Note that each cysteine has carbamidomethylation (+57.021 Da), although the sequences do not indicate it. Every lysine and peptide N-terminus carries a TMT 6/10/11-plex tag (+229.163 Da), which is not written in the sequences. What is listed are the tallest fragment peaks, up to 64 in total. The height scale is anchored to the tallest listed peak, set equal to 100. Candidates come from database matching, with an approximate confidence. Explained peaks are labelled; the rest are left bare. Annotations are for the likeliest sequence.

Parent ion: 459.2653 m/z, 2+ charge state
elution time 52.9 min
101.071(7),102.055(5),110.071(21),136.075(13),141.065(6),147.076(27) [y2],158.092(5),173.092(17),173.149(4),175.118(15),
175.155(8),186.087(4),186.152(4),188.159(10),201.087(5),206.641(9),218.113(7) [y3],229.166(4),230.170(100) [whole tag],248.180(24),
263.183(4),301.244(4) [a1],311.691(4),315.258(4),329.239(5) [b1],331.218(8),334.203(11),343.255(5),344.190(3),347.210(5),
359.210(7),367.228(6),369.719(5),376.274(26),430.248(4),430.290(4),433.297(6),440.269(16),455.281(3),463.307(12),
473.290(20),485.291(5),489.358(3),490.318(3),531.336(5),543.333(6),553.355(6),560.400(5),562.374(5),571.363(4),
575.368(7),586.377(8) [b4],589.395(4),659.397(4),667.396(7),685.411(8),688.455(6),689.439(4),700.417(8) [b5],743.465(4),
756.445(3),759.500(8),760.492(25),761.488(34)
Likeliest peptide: VSAVNAAG [0.50]

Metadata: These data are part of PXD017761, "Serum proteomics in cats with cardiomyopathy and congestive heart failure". The specimen is from Felis catus. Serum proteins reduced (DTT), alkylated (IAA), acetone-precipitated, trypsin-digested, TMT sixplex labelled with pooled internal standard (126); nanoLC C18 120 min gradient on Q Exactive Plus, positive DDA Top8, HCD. Sample conditions: material: serum. Proteolytic enzyme: trypsin.